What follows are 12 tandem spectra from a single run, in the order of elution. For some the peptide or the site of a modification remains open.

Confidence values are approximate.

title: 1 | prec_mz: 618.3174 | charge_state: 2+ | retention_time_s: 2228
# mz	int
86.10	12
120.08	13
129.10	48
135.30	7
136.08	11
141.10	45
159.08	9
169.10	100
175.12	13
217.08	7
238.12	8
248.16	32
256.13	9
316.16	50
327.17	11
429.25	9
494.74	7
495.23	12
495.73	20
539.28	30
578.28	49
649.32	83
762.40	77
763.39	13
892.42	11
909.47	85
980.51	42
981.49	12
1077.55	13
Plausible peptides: {"ASPAFLASQN(+0.98)TK": 0.60, "ASPAFLASQ(+0.98)NTK": 0.40}
Positional isomers that this scan does not fully resolve.
Observed mass: 1234.620 Da
Annotation (first sequence): imm. L/I (86.10), imm. F (120.08), y1-H2O (129.10), int(PA-CO) (141.10), b2 (159.08), int(PA) (169.10), int(N(+0.98)T) (217.08), b3-H2O (238.12), y2 (248.16), b3 (256.13), int(PAF) (316.16), b4 (327.17), int(PAFL) (429.25), y10(2+) (539.28), y5 (578.28), y6 (649.32), y7 (762.40), y8 (909.47), y9 (980.51), y10 (1077.55)

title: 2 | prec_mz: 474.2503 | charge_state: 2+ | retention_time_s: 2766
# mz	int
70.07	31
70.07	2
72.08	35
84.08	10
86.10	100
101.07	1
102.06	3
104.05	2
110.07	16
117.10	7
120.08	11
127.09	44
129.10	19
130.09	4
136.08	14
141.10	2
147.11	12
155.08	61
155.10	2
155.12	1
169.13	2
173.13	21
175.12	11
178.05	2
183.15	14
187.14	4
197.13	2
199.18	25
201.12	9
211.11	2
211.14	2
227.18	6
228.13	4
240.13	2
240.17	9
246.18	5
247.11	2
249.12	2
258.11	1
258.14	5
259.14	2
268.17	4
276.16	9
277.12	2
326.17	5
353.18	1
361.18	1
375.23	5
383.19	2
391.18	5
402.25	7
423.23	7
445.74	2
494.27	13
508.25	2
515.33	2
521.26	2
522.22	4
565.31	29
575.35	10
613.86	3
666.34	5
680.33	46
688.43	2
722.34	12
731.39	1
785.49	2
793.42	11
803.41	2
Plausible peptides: {"GPIDAAFTR": 0.99}
Chemical formula: C42H66N12O13 | Observed mass: 946.486 Da | Stretches of unproven order: F7-T8
Annotation: imm. P (70.07), imm. L/I (86.10), imm. F (120.08), a2 (127.09), b2 (155.08), y1 (175.12), int(PI-CO) (183.15), int(PI) (211.14), a3 (240.17), int(FT) (249.12), y2-NH3 (259.14), b3 (268.17), int(PID) (326.17), b4 (383.19), y3 (423.23), y8(2+) (445.74), y4 (494.27), y5 (565.31), y6 (680.33), y7 (793.42)

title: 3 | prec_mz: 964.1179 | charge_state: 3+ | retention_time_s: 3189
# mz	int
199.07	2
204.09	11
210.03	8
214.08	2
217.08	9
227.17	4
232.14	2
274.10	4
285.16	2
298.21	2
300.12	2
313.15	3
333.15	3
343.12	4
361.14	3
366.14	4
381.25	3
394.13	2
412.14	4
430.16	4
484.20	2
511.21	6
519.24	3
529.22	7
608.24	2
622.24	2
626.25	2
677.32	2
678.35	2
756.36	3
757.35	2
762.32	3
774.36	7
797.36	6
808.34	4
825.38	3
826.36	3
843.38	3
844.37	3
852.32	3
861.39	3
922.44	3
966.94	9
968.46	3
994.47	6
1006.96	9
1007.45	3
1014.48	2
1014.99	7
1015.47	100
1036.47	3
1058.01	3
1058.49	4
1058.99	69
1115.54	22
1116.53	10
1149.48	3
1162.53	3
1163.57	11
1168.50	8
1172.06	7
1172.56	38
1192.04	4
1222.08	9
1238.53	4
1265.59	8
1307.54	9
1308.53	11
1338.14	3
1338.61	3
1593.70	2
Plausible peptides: {"SEGSSVNLSPPLEQC(+57.02)VPDRGQ(+0.98)QYQ(+0.98)GR": 0.35, "SEGSSVNLSPPLEQC(+57.02)VPDRGQQ(+0.98)YQ(+0.98)GR": 0.30, "SEGSSVNLSPPLEQC(+57.02)VPDRGQ(+0.98)Q(+0.98)YQGR": 0.30}
Positional isomers that this scan does not fully resolve.
Observed mass: 2889.332 Da
Annotation (first sequence): b2-H2O (199.07), b2 (217.08), y2 (232.14), b3 (274.10), b4-H2O (343.12), b4 (361.14), b5-H2O (430.16), b6-H2O (529.22), b8-H2O (756.36), b8-NH3 (757.35), b8 (774.36), y13(2+) (797.36), b9-H2O (843.38), b9-NH3 (844.37), b9 (861.39), y16(2+) (966.94), y8 (994.47), y17-NH3(2+) (1006.96), y17(2+) (1015.47), y18(2+) (1058.99), y19(2+) (1115.54), y20-H2O(2+) (1163.57), y20(2+) (1172.56), y21(2+) (1222.08), b23(2+) (1265.59), y13 (1593.70)

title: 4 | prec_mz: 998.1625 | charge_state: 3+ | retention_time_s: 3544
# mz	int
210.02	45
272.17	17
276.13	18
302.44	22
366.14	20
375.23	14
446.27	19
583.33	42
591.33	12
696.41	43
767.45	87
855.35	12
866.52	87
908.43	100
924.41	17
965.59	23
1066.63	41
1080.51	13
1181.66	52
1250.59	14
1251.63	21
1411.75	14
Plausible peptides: {"WIM(+15.99)KQQNAQGGFSSTQ(+0.98)DTVVALHALSR selected as M+2": 0.40, "WIM(+15.99)KQQN(+0.98)AQGGFSSTQDTVVALHALSR selected as M+2": 0.25, "WIM(+15.99)KQ(+0.98)QNAQGGFSSTQDTVVALHALSR selected as M+2": 0.05, "WIM(+15.99)KQQ(+0.98)NAQGGFSSTQDTVVALHALSR selected as M+2": 0.05}
Observed mass: 2991.466 Da (M+2 peak)
Annotation (first sequence): a2 (272.17), int(M(+15.99)K) (276.13), y3 (375.23), y4 (446.27), y5 (583.33), y11(2+) (591.33), y6 (696.41), y7 (767.45), y8 (866.52), y9 (965.59), y10 (1066.63), y11 (1181.66), y13 (1411.75)

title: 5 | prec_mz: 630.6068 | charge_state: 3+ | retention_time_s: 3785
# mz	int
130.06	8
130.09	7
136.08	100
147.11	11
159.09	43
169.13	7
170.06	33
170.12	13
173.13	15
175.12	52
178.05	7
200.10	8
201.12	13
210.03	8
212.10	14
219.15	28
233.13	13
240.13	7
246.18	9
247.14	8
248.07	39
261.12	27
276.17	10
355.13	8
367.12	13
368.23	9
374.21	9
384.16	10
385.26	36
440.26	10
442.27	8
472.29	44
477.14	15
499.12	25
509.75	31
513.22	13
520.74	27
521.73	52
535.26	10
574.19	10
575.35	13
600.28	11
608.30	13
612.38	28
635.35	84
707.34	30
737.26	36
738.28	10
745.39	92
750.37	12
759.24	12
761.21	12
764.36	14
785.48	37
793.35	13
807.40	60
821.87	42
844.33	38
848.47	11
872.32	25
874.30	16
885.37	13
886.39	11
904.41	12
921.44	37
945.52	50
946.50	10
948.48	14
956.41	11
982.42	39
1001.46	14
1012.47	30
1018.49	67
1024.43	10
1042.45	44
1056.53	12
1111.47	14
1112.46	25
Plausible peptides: unassigned
Observed mass: 1888.799 Da

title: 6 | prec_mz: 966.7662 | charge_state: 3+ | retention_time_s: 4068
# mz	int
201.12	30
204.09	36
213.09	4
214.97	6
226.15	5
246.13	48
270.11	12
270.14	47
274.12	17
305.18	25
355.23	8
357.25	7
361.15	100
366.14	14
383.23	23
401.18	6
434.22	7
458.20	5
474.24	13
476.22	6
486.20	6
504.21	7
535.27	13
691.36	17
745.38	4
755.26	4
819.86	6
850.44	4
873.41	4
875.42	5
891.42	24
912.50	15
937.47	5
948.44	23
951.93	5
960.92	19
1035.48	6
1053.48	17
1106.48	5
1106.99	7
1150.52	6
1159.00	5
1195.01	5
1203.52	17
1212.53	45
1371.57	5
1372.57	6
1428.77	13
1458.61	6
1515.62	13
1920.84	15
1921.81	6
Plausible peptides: no reliable match
Observed mass: 2897.277 Da

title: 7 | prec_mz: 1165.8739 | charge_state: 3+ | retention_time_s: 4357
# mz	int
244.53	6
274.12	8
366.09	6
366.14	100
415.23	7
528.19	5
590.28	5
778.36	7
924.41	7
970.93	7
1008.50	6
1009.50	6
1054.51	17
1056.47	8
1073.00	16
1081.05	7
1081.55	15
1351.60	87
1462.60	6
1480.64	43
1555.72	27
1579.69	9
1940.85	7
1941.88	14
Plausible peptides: {"LC(+57.02)MAALKHQ(+0.98)PQEFPTYVEPTNDEIC(+57.02)EAFR": 0.80}
Observed mass: 3494.600 Da
Annotation: b2 (274.12), int(PTYVE) (590.28), b13(2+) (778.36), y7 (924.41), y16(2+) (970.93), b17(2+) (1008.50), b9 (1054.51), b18(2+) (1073.00), y11 (1351.60), y12-H2O (1462.60), y12 (1480.64), b13 (1555.72), y13 (1579.69), y16 (1940.85)

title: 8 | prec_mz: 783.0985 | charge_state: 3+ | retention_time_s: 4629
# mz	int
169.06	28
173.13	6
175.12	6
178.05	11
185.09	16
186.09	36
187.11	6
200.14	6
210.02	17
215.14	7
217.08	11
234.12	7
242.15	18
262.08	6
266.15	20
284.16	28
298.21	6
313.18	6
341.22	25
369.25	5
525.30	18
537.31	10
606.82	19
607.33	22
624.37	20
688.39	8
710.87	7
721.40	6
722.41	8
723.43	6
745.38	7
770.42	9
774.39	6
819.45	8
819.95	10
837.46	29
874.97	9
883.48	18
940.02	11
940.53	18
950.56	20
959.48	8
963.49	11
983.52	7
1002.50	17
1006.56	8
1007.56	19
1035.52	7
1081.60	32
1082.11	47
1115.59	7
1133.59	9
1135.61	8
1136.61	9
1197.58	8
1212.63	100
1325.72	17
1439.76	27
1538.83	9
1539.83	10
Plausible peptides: {"GQPSVLQVVNLPIVERPVC(+57.02)KD": 0.99}
Chemical formula: C103H175N29O31S | Observed mass: 2346.274 Da | Stretches of unproven order: G1-Q2, P3-V5, V14-E15, R16-D21
Annotation: b2-NH3 (169.06), b2 (186.09), int(PSV-H2O) (266.15), int(PSV) (284.16), int(VVN) (313.18), int(VLQ) (341.22), int(PSVLQ) (525.30), y10(2+) (606.82), int(PSVLQV) (624.37), y19(3+) (721.40), y6 (774.39), y14(2+) (819.45), y14(2+) iso1 (819.95), y15-NH3(2+) (874.97), y15(2+) (883.48), y16(2+) (940.02), y16(2+) iso1 (940.53), y8 (1002.50), y19(2+) (1081.60), y19(2+) iso1 (1082.11), y9 (1115.59), y10 (1212.63), y11 (1325.72), y12 (1439.76), y13 (1538.83), y13 iso1 (1539.83)

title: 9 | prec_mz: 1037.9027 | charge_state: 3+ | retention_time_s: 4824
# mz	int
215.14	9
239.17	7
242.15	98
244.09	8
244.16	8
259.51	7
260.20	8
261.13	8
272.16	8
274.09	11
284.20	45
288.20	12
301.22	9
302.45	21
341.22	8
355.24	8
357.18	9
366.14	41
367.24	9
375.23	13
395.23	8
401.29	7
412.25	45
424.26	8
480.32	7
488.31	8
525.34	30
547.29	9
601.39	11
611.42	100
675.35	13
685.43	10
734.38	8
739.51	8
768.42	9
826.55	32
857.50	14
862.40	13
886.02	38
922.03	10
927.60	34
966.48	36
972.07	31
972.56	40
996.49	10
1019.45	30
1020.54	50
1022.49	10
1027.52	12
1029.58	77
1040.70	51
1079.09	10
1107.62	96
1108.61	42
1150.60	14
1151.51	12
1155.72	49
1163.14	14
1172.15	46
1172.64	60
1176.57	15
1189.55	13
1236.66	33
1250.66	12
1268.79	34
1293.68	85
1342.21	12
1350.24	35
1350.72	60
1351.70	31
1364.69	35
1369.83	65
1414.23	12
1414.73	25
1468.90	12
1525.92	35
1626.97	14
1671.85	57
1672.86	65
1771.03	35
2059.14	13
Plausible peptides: {"AVLQLNEEGVDTAGSTGVTLN(+0.98)LTSKPIILR selected as M+1": 0.90}
Chemical formula: C135H232N36O47 | Observed mass: 3110.686 Da (M+1 peak) | Stretches of unproven order: A1-L3, T12-A13, P26-I27, L29-R30
Annotation: int(TL) (215.14), int(LQ) (242.15), int(NE) (244.09), b3 (284.20), y2 (288.20), int(VLQ) (341.22), int(LQL) (355.24), int(LNE) (357.18), b4-NH3 (395.23), y3 (401.29), b4 (412.25), b5 (525.34), y5 (611.42), y12(2+) (685.43), y6 (739.51), b7 (768.42), y7 (826.55), y16(2+) (857.50), y17(2+) (886.02), y8 (927.60), y19(2+) (972.07), y20(2+) (1029.58), y9 (1040.70), y21(2+) (1079.09), y22(2+) (1107.62), y10 (1155.72), y23-H2O(2+) (1163.14), y23(2+) (1172.15), y24(2+) (1236.66), b25(2+) (1250.66), y11 (1268.79), y25(2+) (1293.68), y26(2+) (1350.24), y12 (1369.83), y27(2+) (1414.23), y27(2+) iso1 (1414.73), y13 (1468.90), y14 (1525.92), y15 (1626.97), y17 (1771.03)

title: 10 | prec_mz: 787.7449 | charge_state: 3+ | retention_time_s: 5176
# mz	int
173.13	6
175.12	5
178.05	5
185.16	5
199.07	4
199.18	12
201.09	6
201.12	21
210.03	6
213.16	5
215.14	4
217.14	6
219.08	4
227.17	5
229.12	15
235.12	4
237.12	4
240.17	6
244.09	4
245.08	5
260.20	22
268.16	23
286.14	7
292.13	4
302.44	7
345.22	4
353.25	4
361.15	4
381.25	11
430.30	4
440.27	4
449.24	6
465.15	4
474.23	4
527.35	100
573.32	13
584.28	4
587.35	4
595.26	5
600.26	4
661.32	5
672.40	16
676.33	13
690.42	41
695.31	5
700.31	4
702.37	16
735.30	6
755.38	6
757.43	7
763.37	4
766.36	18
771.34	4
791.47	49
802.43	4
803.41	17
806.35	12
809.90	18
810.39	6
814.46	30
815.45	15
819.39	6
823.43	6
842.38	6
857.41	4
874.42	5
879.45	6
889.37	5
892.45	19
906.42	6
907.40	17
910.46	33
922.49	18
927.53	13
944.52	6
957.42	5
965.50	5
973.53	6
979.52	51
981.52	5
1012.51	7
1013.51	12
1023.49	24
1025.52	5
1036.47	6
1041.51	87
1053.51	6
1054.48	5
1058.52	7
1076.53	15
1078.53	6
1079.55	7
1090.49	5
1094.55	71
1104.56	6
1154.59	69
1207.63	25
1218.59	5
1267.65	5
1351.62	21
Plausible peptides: {"KAFITN(+0.98)FSMIIDGMTYPGIIK": 0.85}
Chemical formula: C110H173N23O30S2 | Observed mass: 2360.213 Da | Stretches of unproven order: K1-F7, G18-I19, I20-K21
Annotation: int(II-CO) (199.18), int(ID-CO) (201.12), int(IT) (215.14), int(SM) (219.08), int(II) (227.17), int(ID) (229.12), y2 (260.20), int(PGI) (268.16), int(IDG) (286.14), int(PGII) (381.25), y4 (430.30), y5 (527.35), y6 (690.42), y7 (791.47), b7 (823.43), b8-H2O (892.45), b8 (910.46), y8 (922.49), y9 (979.52), a9 (1013.51), b9-H2O (1023.49), b9 (1041.51), y10-H2O (1076.53), y10 (1094.55), b10 (1154.59), y11 (1207.63), b11 (1267.65)

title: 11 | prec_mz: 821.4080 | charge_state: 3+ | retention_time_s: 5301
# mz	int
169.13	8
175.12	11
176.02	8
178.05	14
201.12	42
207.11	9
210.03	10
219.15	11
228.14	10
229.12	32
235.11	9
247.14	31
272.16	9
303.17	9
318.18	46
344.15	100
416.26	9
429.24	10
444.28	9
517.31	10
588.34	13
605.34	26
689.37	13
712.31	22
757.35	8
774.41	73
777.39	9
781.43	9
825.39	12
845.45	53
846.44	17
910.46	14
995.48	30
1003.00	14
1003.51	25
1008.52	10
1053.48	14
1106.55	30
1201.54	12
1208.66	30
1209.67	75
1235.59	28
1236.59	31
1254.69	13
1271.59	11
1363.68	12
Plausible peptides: {"IDDIWN(+0.98)LEVKENFAGEATLQR": 0.40}
Observed mass: 2461.202 Da
Annotation: y1 (175.12), a2 (201.12), b2 (229.12), y2 (303.17), b3 (344.15), y3 (416.26), y4 (517.31), y5 (588.34), y7 (774.41), y8 (845.45), y16(2+) (910.46), y17(2+) (1003.51), y10 (1106.55), y11 (1235.59), y11 iso1 (1236.59), y12 (1363.68)

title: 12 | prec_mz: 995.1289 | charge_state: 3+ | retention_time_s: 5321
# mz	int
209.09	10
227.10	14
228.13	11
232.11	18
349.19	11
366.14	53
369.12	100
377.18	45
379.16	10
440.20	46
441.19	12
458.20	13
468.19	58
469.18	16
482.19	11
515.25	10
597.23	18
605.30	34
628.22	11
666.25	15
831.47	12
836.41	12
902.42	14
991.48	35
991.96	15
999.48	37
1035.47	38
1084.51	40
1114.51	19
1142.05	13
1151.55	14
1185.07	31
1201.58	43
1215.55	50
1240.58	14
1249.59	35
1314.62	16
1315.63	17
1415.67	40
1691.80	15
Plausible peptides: {"EPC(+57.02)VESLVSQYFQ(+0.98)TVTDYGKDLM(+15.99)EK": 0.70, "EPC(+57.02)VESLVSQ(+0.98)YFQTVTDYGKDLM(+15.99)EK": 0.25}
Positional isomers that this scan does not fully resolve.
Observed mass: 2982.365 Da
Annotation (first sequence): b2-H2O (209.09), b2 (227.10), int(YGK) (349.19), b3-H2O (369.12), int(SQY) (379.16), b4-H2O (468.19), b5-H2O (597.23), y7 (836.41), y16(2+) (991.96), y8 (999.48), y17(2+) (1035.47), y9 (1114.51), y10-CH4SO (1151.55), y20(2+) (1185.07), y10 (1215.55), y21-H2O(2+) (1240.58), y21(2+) (1249.59), y11 (1314.62), y11 iso1 (1315.63), y12 (1415.67), y14 (1691.80)

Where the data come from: Sample organism: Homo sapiens. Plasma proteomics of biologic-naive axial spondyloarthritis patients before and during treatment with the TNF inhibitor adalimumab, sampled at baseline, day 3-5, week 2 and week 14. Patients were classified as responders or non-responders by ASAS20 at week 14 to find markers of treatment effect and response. Conditions of this sample: material: depleted plasma; treatment: adalimumab; clinical group: axial spondyloarthritis, responder. Proteins were proteolysed with trypsin. Acquired on Q Exactive HF.